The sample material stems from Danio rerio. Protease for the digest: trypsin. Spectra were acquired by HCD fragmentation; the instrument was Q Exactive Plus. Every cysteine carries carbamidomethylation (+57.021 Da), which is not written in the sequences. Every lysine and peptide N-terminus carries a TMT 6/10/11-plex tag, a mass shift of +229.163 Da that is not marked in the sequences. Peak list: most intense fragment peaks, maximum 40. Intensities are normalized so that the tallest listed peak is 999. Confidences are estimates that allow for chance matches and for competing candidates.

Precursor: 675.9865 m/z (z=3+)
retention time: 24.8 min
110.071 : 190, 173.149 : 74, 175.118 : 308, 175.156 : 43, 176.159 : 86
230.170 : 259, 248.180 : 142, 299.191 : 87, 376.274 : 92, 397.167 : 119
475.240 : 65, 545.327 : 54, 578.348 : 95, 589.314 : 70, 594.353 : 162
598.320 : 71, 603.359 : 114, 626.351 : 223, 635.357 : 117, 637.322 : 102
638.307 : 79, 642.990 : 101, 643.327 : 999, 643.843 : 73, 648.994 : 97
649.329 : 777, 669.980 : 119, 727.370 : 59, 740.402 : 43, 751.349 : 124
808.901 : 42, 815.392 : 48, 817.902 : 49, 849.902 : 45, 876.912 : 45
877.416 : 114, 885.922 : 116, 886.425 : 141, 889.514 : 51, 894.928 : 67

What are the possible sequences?
S[+79.9663]YNEKDFEYHR (confident)

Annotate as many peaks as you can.
643.327 -> p-H3PO4+++ | 175.118 -> y1 | 230.170 -> whole tag | 110.071 -> imm(H) | 751.349 -> y5 | 669.980 -> p-H2O+++ | 397.167 -> b1 | 638.307 -> b6++ | 589.314 -> b6-H3PO4++ | 475.240 -> y3 | 727.370 -> b8-H3PO4++ | 815.392 -> y10++ | 808.901 -> b9-H3PO4++